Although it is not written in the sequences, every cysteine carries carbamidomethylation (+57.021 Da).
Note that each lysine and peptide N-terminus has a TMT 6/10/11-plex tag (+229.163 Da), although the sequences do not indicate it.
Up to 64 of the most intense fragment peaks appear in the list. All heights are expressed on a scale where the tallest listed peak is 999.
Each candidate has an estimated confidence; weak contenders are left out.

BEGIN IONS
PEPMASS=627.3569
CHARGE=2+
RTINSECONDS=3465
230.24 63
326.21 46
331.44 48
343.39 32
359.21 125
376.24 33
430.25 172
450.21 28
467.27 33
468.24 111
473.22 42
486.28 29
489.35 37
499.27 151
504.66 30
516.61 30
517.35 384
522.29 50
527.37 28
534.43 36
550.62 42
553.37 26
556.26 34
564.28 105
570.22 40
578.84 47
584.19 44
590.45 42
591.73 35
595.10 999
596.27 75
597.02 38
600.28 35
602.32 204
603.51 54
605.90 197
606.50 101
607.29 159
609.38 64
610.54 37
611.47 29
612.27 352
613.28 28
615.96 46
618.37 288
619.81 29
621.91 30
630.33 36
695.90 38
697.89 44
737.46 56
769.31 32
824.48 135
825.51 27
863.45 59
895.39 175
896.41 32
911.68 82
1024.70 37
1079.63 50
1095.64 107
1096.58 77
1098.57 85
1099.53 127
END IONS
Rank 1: EASIPPSPAR [confident, 99%]
PTMs: only the fixed ones; Formula: C52[13C]4H93N14[15N]O17; Monoisotopic mass: 1252.6978 Da; Precursor mass error: +1.1 ppm; Share of listed intensity explained: 43%; Bond coverage: 6 of 9; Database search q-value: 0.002; From protein: PH domain-containing protein (PAPYR_4931, A0ABQ8UIS6); Protein positions: 214-223; Taxon: Paratrimastix pyriformis; Neutral mass: 1252.699 Da
Identified fragments:
ion	m/z
y3-NH3	326.21
b1	359.21
y4 or b2	430.25
a3	489.35
b3-H2O	499.27
b3	517.35
y5	527.37
a4	602.32
y6-NH3	607.29
b4-H2O	612.27
b4-H2O isotope	613.28
parent-H2O(2+)	618.37
b4	630.33
y7	737.46
y8 or b6	824.48
y9	895.39
y9 isotope	896.41
b7	911.68
b9	1079.63

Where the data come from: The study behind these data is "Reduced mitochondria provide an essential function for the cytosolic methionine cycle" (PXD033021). organism=Paratrimastix pyriformis. Experimental condition: material: cells; tmt channels: differential centrifugation subcellular fractions (LOPIT). The proteins underwent trypsin digestion. Fragment spectra were generated by CID and measured on Orbitrap Fusion. Fragment masses are of low resolution, good to about 0.5 m/z.